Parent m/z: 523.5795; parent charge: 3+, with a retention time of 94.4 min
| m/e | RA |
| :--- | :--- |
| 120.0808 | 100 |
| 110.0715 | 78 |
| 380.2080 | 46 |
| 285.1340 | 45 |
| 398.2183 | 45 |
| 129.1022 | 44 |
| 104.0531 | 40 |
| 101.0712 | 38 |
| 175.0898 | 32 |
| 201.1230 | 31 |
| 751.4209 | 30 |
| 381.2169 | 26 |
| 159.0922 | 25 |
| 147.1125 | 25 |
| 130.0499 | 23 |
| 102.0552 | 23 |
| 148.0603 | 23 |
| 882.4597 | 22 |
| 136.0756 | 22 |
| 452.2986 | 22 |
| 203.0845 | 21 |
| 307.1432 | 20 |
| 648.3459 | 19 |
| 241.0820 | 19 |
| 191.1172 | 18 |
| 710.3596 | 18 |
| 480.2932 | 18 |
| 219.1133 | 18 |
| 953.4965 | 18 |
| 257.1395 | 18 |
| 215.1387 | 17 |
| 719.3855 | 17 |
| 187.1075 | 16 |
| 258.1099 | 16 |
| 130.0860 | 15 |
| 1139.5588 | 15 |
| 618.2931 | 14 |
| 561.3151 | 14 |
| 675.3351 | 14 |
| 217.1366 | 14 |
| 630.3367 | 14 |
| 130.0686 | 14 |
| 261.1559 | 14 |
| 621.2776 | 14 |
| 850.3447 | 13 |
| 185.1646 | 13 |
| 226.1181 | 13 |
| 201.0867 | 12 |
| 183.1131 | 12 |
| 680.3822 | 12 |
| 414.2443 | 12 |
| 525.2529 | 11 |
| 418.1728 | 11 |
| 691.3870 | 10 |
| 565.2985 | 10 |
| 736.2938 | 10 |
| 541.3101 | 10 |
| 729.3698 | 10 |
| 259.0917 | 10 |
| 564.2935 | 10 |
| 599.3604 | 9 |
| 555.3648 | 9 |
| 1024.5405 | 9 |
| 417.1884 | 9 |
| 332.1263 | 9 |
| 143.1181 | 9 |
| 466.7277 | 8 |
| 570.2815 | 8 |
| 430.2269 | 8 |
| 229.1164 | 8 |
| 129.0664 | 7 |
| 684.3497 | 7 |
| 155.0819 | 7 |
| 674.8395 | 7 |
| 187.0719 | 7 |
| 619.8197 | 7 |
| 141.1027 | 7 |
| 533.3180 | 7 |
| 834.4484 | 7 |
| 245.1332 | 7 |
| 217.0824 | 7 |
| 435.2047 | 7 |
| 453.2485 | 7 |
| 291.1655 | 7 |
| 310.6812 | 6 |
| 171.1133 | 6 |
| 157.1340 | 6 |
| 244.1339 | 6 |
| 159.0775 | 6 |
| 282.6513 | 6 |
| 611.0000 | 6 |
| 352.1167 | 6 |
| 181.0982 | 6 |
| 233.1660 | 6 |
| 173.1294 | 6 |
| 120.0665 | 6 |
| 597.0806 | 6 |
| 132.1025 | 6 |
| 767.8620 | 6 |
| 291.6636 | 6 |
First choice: SRGLFSANDWQC(+57.02)K, probability 99%
Mods: carbamidomethylation on C12; Elemental formula: C67H101N21O21S; Calculated monoisotopic mass: 1567.7202 Da; Precursor mass error: -2.2 ppm; Intensity explained: 27%; Bonds covered: 9 of 12; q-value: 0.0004; Measured neutral mass: 1567.717 Da
Labelled peaks: 101.0712 imm Q, 120.0808 imm F, 129.1022 y1-H2O, 130.0860 y1-NH3, 147.1125 y1, 159.0922 imm W, 307.1432 y2, 414.2443 b4, 417.1884 y3-H2O, 418.1728 y3-NH3, 435.2047 y3, 533.3180 a5, 561.3151 b5, 621.2776 y4, 630.3367 b6-H2O, 648.3459 b6, 691.3870 a7, 719.3855 b7, 736.2938 y5, 850.3447 y6

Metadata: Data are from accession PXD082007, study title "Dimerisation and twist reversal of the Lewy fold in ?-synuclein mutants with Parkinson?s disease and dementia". Species: Homo sapiens. The sample: material: brain; extract: sarkosyl-insoluble fraction; method: label-free LC-MS/MS, Q Exactive Plus. Digestion: trypsin. Spectra were acquired by HCD fragmentation.